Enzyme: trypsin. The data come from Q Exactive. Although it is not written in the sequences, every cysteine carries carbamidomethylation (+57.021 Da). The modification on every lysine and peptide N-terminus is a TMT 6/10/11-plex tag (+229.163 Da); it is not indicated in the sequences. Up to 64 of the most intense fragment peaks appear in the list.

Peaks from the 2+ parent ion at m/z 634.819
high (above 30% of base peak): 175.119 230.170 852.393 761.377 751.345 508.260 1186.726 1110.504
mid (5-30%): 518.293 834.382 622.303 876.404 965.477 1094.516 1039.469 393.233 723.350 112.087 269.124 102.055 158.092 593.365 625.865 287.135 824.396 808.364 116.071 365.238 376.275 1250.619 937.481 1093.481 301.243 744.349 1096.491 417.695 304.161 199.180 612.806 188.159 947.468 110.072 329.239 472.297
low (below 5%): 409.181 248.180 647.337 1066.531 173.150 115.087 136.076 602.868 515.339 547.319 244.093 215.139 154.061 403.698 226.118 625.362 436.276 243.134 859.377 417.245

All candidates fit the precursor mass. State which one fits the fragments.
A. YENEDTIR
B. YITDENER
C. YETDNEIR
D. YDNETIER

D
For the b and y ions, the match counts are 4 for A, 6 for B, 6 for C and 14 for D.

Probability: 99%
Assigned peaks: y1 +R at 175.119, y2 +E at 304.161, y3 +I at 417.245, y4 +T at 518.293, y5 +E at 647.337, y6 +N at 761.377, y7 +D at 876.404, b1 +Y at 393.233, b2 +D at 508.260, b3 +N at 622.303, b4 +E at 751.345, b5 +T at 852.393, b6 +I at 965.477, b7 +E at 1094.516, y1-NH3 at 158.092, y2-NH3 at 287.135, y6-NH3 at 744.349, y7-NH3 at 859.377, b5-H2O at 834.382, b6-H2O at 947.468, a1 at 365.238, a4 at 723.350, a5 at 824.396, a6 at 937.481, a7 at 1066.531, int(TI) at 215.139, int(IE) at 243.134, int(NE) at 244.093, immonium E at 102.055, immonium R-NH3 at 112.087, immonium Y at 136.076, intact tag at 230.170